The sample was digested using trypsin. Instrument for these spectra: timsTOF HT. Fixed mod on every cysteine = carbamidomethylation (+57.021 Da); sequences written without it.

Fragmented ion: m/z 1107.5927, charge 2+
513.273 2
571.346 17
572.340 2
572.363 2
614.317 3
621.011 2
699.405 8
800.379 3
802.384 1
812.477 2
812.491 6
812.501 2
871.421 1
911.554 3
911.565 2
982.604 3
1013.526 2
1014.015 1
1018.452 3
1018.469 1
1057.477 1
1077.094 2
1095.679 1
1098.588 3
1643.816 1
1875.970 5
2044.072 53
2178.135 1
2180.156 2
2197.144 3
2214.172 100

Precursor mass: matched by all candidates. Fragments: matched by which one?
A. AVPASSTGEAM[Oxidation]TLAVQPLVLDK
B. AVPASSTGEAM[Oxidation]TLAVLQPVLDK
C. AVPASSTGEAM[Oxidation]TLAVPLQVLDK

Answer: B, AVPASSTGEAM[Oxidation]TLAVLQPVLDK.

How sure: very strong, 99%
Ions assigned:
571.35: y5+
699.41: y6+
812.49: y7+
911.55: y8+
982.60: y9+
1095.68: y10+
1875.97: y18+
2044.07: y20+
513.27: b6+
614.32: b7+
800.38: b9+
871.42: b10+
1018.45: b11+
1643.82: b17+
1013.53: y20-H2O++
1014.02: y20-NH3++
1098.59: p-H2O++
2214.17: p+